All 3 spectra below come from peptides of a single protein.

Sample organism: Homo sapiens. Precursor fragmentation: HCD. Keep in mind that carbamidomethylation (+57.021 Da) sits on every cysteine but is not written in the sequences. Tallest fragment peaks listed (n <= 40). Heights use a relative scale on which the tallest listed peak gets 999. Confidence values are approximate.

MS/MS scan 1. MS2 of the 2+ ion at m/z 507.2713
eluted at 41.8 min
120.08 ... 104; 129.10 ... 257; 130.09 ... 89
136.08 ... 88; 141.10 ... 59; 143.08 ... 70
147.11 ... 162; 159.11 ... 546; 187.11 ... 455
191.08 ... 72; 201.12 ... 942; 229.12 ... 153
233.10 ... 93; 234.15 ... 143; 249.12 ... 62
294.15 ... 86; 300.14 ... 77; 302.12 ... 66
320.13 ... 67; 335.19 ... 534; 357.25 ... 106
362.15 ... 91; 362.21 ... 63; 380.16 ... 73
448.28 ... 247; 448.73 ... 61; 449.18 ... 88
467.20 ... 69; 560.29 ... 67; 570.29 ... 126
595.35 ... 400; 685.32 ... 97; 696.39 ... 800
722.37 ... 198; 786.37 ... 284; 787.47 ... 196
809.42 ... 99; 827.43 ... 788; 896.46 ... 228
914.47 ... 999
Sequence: VSMTFITSK
Certainty: 99%
Runners-up: nothing close
Peak annotations: 120.08 immonium F | 129.10 y1-H2O | 130.09 y1-NH3 | 147.11 y1 | 159.11 a2 | 187.11 b2 | 233.10 int. MT | 234.15 y2 | 249.12 int. TF | 300.14 b3-H2O | 302.12 int. SMT-H2O | 320.13 int. SMT | 335.19 y3 | 362.21 int. TFI | 448.28 y4 | 448.73 y8-H2O++ | 467.20 int. SMTF | 595.35 y5 | 696.39 y6 | 809.42 y7-H2O | 827.43 y7 | 896.46 y8-H2O | 914.47 y8

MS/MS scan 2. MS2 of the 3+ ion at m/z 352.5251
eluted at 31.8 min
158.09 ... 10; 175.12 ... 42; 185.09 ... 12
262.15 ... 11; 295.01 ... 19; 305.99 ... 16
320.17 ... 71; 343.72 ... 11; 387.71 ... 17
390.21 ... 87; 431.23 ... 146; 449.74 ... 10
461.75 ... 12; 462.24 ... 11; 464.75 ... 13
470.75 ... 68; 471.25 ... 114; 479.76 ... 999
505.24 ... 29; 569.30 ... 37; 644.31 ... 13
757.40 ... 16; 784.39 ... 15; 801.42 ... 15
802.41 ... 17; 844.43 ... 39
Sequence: PPSLRDGASR
Certainty: 99%
Runners-up: nothing close
Peak annotations: 158.09 y1-NH3 | 175.12 y1 | 185.09 int. PS | 262.15 y2 | 320.17 y9+++ | 387.71 y7++ | 390.21 y4 | 431.23 y8++ | 470.75 y9-H2O++ | 471.25 y9-NH3++ | 479.76 y9++ | 505.24 y5 | 569.30 int. PSLRD | 644.31 y6-NH3 | 757.40 y7-NH3 | 844.43 y8-NH3

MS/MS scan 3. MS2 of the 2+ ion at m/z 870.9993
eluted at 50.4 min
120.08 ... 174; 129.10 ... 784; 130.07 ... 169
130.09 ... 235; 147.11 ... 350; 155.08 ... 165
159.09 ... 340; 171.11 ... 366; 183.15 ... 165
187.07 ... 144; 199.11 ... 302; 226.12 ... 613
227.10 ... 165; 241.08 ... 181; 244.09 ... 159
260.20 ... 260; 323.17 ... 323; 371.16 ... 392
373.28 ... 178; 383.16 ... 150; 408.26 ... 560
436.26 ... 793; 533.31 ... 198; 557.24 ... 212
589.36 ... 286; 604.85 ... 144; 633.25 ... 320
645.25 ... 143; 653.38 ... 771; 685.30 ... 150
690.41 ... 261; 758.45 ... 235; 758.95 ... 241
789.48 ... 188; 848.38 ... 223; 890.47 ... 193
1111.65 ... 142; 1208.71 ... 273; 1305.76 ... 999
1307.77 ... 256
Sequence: PGAPLPPPKEVINGNIK
Certainty: 90%
Runners-up: nothing close
Peak annotations: 129.10 y1-H2O | 130.09 y1-NH3 | 147.11 y1 | 155.08 b2 | 226.12 b3 | 260.20 y2 | 323.17 b4 | 408.26 a5 | 436.26 b5 | 533.31 b6 | 604.85 y11++ | 653.38 y12++ | 758.45 y14++ | 758.95 y14++ 13C | 1111.65 y10 | 1208.71 y11 | 1305.76 y12

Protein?
Eukaryotic translation initiation factor 3 subunit G (EIF3G, O75821).

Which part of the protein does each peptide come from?
PGAPLPPPKEVINGNIK (49-65), VSMTFITSK (126-134), PPSLRDGASR (215-224).

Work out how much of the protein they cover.
Together they cover 36 out of 320 residues (11%).